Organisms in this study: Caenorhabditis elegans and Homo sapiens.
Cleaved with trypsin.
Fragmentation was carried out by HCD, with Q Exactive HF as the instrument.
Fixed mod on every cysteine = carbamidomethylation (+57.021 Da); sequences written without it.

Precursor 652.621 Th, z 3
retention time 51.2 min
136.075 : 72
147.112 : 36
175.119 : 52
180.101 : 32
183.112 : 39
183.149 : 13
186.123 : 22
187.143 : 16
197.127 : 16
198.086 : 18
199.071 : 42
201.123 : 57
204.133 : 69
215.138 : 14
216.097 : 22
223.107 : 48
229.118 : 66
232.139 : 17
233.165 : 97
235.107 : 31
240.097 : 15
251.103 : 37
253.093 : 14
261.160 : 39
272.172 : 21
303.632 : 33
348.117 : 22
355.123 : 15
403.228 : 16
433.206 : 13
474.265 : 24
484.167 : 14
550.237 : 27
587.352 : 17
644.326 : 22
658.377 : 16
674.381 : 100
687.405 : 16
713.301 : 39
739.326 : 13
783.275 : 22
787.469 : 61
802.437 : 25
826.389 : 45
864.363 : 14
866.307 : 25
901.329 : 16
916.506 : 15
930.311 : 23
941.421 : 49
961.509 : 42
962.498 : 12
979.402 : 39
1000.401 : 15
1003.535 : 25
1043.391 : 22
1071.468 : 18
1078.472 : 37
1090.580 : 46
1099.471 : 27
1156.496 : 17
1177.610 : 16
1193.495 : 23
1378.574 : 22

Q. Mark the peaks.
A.
m/z 175.119: y1
m/z 550.237: y4
m/z 713.301: y5
m/z 826.389: y6
m/z 1078.472: y8
m/z 1193.495: y9
m/z 1378.574: y11
m/z 739.326: y12(2+)
m/z 229.118: b2
m/z 201.123: a2
m/z 136.075: Y immonium

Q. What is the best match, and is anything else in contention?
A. {"LDSYVNADHDLYCNTR": "99%"}
Apparently also in the isolation window: QSSSEISLAVER [z=2] - b2 216.097, y3 403.228, y4 474.265, y5 587.352, y6 674.381, y7 787.469, y8 916.506, y9 1003.535, y11 1177.610